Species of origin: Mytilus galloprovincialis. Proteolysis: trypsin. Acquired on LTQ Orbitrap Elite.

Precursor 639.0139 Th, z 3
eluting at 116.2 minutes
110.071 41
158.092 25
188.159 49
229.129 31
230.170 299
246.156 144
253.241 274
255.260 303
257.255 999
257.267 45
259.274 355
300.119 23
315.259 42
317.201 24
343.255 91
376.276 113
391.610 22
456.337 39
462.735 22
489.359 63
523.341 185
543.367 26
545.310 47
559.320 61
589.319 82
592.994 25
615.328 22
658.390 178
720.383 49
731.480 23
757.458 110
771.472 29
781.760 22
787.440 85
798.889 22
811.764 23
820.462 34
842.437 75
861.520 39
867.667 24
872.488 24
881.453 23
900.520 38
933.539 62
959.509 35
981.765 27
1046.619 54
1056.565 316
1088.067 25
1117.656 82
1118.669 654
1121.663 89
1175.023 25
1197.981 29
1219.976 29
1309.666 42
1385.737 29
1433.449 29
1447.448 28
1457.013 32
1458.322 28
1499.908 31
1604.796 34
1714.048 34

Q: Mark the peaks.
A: y1-NH3 (158.092), y2-NH3 (229.129), cleaved tag (230.170), y2 (246.156), y5 (559.320), b3 (589.319), y6 (658.390), y7 (757.458), b6-NH3 (842.437), y8 (872.488), y9 (959.509), y10 (1056.565), y13-NH3 (1309.666)

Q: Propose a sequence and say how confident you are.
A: (tmt)-MLDGGRPSDVVALEAR (confidence 98%)